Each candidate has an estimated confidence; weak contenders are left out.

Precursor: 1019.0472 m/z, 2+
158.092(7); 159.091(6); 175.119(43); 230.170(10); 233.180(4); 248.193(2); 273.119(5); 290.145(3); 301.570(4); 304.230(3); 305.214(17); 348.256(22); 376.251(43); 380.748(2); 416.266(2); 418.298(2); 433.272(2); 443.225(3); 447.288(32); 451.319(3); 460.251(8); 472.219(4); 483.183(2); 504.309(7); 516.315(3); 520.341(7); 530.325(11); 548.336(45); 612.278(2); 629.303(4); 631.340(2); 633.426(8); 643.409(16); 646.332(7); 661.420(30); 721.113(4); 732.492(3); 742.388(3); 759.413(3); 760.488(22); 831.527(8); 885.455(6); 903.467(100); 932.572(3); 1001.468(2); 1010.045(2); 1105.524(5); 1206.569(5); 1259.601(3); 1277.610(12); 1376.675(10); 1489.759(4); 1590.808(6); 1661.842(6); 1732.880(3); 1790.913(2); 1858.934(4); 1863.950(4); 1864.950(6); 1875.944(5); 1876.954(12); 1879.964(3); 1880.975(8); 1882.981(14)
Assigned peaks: 175.119 y1 | 290.145 y2 | 460.251 y4 | 646.332 y5 | 759.413 y6 | 903.467 y8 | 1105.524 y10 | 1206.569 y11 | 1277.610 y12 | 1376.675 y13 | 1489.759 y14 | 1590.808 y15 | 1661.842 y16 | 376.251 b1 | 447.288 b2 | 548.336 b3 | 661.420 b4 | 760.488 b5 | 831.527 b6 | 932.572 b7 | 158.092 y1-NH3 | 273.119 y2-NH3 | 443.225 y4-NH3 | 629.303 y5-NH3 | 742.388 y6-NH3 | 885.455 y8-H2O | 1001.468 y9-NH3 | 1259.601 y12-H2O | 530.325 b3-H2O | 643.409 b4-H2O | 348.256 a1 | 520.341 a3 | 633.426 a4 | 732.492 a5 | 1010.045 precursor-H2O++ | 472.219 internal WGLD | 159.091 immonium W | 305.214 cleaved tag
Leading candidate: [+304.2071]-AATIVATSDGSLWGLDR (confidence 0.99)
Modified residues: a TMTpro tag on the N-terminus | Precursor mass error: -3.2 ppm | Intensity explained: 82% | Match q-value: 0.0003 | Protein match: cAMP-dependent protein kinase type II-alpha regulatory subunit (Prkar2a, P12368) | Residues whose order the peaks leave open: S8-D9, G10-S11, G14-L15

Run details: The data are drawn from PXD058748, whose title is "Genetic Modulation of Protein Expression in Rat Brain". Material from Rattus norvegicus was analysed. Sample details: material: whole brain. Protein digestion was performed with trypsin. MS instrument: Orbitrap Fusion | fragmentation: HCD.